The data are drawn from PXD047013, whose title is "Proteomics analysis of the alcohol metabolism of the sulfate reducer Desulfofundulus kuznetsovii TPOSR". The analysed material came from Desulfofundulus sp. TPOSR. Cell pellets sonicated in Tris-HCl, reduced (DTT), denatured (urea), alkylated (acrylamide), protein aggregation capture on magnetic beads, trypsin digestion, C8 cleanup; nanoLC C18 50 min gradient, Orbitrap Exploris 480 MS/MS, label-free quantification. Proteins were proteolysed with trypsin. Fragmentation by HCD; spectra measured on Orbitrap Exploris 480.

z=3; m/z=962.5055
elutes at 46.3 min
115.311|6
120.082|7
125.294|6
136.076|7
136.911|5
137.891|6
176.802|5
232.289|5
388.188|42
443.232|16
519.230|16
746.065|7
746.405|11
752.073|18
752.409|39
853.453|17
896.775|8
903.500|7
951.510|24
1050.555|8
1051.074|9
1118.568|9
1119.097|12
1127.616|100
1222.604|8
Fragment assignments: {"853.45": "y16++", "951.51": "y18++ +PV", "1050.56": "y20++ +PT", "1127.62": "y22++ +PG", "388.19": "b3 +[Gln->pyro-Glu]-QYL", "519.23": "b4 +M", "1119.10": "y22-NH3++", "136.08": "immonium Y"}
Best candidate: [Gln->pyro-Glu]-QYLMIPGPTPVPPSVVAAMSRPMIGHR, probability 0.60